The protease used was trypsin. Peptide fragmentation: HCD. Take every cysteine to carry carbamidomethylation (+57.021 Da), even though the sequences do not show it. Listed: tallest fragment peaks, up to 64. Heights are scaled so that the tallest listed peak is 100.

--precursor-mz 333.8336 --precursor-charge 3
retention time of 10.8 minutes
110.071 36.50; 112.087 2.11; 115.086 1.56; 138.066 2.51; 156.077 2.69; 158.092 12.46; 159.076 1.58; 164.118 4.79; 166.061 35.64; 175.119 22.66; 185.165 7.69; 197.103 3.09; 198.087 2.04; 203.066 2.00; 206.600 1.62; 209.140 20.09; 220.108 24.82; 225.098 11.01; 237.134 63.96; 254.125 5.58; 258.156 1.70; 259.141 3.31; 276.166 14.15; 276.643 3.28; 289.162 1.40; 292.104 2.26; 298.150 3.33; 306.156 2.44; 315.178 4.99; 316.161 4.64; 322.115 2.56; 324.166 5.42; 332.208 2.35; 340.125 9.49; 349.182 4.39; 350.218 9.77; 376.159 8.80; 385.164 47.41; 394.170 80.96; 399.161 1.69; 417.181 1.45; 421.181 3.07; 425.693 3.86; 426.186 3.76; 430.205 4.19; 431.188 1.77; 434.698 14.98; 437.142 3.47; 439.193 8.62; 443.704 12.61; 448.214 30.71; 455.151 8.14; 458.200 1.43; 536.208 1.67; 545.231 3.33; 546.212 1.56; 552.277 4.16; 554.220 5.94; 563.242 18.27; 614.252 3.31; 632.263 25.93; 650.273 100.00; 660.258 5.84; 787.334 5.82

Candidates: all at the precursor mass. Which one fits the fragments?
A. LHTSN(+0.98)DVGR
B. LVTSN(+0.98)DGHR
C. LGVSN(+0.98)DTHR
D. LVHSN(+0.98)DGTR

Answer: D (LVHSN(+0.98)DGTR).

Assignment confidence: firm
Peaks accounted for:
650.273 y6
394.170 y7 2+
237.134 int(VH)
385.164 y7-H2O 2+
110.071 imm(H)
448.214 y4
632.263 y6-H2O
175.119 y1
209.140 int(VH-CO)
563.242 y5
434.698 y8-H2O 2+
276.166 y2
443.704 y8 2+
158.092 y1-NH3
225.098 int(HS)
350.218 b3
340.125 int(HSN(+0.98))
439.193 int(VHSN(+0.98))
455.151 int(HSN(+0.98)D)
185.165 a2
787.334 y7
324.166 int(VHS)
315.178 y3-H2O
316.161 y3-NH3
430.205 y4-H2O
552.277 b5
545.231 y5-H2O
259.141 y2-NH3
276.643 b5 2+
197.103 int(HS-CO)
322.115 int(HSN(+0.98)-H2O)
306.156 int(VHS-H2O)
332.208 b3-H2O
112.087 imm(R-NH3)
203.066 int(SN(+0.98))
431.188 y4-NH3
258.156 y2-H2O
159.076 int(GT)
546.212 y5-NH3